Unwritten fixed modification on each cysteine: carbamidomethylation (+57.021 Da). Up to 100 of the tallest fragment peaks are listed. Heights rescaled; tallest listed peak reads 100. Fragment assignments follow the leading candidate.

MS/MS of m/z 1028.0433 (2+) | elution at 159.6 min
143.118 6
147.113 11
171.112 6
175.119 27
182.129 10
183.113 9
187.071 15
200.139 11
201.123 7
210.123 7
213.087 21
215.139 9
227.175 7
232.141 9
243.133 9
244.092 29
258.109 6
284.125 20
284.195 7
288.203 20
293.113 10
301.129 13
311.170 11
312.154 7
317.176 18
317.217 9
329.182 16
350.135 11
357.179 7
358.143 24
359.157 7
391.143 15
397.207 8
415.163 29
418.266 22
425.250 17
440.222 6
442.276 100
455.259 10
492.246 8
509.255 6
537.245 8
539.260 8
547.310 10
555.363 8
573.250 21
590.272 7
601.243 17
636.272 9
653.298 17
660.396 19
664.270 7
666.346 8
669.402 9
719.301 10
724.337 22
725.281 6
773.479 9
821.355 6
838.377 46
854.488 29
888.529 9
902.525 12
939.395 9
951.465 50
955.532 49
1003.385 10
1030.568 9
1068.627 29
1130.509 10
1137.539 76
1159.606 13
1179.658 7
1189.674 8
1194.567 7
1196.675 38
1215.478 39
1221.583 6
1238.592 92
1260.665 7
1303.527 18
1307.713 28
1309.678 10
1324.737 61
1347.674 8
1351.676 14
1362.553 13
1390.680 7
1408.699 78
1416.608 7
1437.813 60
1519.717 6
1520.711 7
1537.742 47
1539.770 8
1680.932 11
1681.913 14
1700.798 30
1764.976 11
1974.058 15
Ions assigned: {"y1": 175.119, "a2": 200.139, "b2-H2O": 210.123, "y2": 232.141, "b3-CH4SO": 311.170, "b3-NH3": 358.143, "internal M[Oxidation]GW": 391.143, "b4-NH3": 415.163, "y4-NH3": 425.250, "y4": 442.276, "y5": 555.363, "b5-NH3": 601.243, "y6": 669.402, "y8": 854.488, "y9": 955.532, "y10": 1068.627, "y11-NH3": 1179.658, "y11": 1196.675, "y12-NH3": 1307.713, "y12": 1324.737, "y13": 1437.813, "y15": 1680.932}
Suggested sequence: QVM[Oxidation]GWIQQLTGQNIPLGR (confidence 99%)
Molecular formula: C90H147N27O26S | Calculated monoisotopic mass: 2054.0731 Da | Precursor error: -0.5 ppm | Matched intensity: 33% | Bond coverage: 12 of 17 | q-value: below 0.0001 | Taxon: Schistosoma mansoni | Measured neutral mass: 2054.072 Da | Order taken from the database: Q1-M3, G4-W5, G11-Q12, P15-L16
Likely co-fragmented peptide: GEGLYEGLTWLNANYNSR, 2+, precursor 1028.99. Ions: b2 187.071, b3 244.092, b4 357.179, y4 539.260, y5 653.298, y6 724.337, y7 838.377, y8 951.465, y9 1137.539, y10 1238.592, y11 1351.676, y12 1408.699, y13 1537.742, y14 1700.798

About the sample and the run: The sample under study is from Schistosoma mansoni. Sample details: material: male head; time: adult, 45 days after mouse infection; sex: male. Cleaved with trypsin.